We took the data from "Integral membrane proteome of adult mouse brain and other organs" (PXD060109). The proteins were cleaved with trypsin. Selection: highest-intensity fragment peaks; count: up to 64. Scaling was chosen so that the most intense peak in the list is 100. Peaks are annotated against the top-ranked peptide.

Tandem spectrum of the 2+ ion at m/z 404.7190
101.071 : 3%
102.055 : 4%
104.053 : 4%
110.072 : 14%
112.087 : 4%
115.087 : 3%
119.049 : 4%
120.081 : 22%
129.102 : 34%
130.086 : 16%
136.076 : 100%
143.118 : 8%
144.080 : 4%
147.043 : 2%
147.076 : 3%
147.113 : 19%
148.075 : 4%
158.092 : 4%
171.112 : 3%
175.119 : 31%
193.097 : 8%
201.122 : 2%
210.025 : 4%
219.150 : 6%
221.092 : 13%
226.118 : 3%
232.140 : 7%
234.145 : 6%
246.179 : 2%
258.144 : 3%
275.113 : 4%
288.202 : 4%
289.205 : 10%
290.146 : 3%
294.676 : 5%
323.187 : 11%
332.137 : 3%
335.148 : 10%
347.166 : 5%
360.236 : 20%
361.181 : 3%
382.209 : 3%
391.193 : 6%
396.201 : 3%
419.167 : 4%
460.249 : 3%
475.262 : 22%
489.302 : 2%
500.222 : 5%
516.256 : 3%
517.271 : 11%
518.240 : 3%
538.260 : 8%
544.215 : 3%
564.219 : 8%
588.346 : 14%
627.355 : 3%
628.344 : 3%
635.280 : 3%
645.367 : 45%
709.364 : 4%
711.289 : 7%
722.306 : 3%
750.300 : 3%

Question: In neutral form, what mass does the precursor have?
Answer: 807.423 Da = 2 × (m/z − 1.00728).

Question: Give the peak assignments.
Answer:
* 112.09 = R-17 immonium
* 129.10 = y1-18
* 130.09 = y1-17
* 136.08 = Y immonium
* 143.12 = int. GL-28
* 147.11 = y1
* 171.11 = int. GL
* 193.10 = a2
* 221.09 = b2
* 294.68 = y5^2+
* 323.19 = y6^2+
* 360.24 = y3
* 396.20 = parent-17^2+
* 475.26 = y4
* 588.35 = y5
* 627.36 = y6-18
* 628.34 = y6-17
* 645.37 = y6

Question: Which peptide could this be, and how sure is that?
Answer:
  YGLDGRK (99%)

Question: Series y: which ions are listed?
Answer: y1, y3, y4, y5 and y6.

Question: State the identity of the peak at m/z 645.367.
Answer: The ion y6 accounts for m/z 645.367: the last 6 residues (GLDGRK), charge 1+.